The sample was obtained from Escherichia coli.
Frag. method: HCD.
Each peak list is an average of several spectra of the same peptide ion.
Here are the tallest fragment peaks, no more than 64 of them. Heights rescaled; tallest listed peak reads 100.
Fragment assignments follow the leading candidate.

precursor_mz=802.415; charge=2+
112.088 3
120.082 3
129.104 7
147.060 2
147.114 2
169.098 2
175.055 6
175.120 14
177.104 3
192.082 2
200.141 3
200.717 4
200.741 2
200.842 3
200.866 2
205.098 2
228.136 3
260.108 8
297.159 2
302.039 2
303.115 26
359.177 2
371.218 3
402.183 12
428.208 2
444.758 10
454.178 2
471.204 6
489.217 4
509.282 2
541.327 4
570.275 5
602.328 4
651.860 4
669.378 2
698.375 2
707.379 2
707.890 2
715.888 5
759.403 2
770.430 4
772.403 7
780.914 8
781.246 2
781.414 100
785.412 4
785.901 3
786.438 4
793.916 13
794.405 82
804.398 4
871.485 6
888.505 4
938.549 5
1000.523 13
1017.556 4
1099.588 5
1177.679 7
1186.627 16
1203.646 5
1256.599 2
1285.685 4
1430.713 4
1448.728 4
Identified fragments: 112.088 -> imm(R-17), 175.120 -> y1, 228.136 -> internal-GLG, 371.218 -> y3-17, 444.758 -> y8^2, 471.204 -> b4-17, 509.282 -> y9^2, 541.327 -> y5-17, 570.275 -> b5-17, 602.328 -> y11^2, 651.860 -> y12^2, 669.378 -> y6-17, 707.379 -> y13-17^2, 707.890 -> y13-17^2 M+1, 715.888 -> y13^2, 770.430 -> y7-17, 793.916 -> p-17^2, 871.485 -> y8-17, 888.505 -> y8, 1000.523 -> y9-17, 1017.556 -> y9, 1099.588 -> y10-17, 1186.627 -> y11-17, 1203.646 -> y11, 1256.599 -> b12-17, 1285.685 -> y12-17
Top hit: [+42.0106]-MQVSVETTQGLGRR
ID confidence: highly likely
Elemental formula: C65H114N22O23S; Theoretical neutral mass: 1602.8148 Da; Cleavages seen: 6 of 13; Protein's organism: Escherichia coli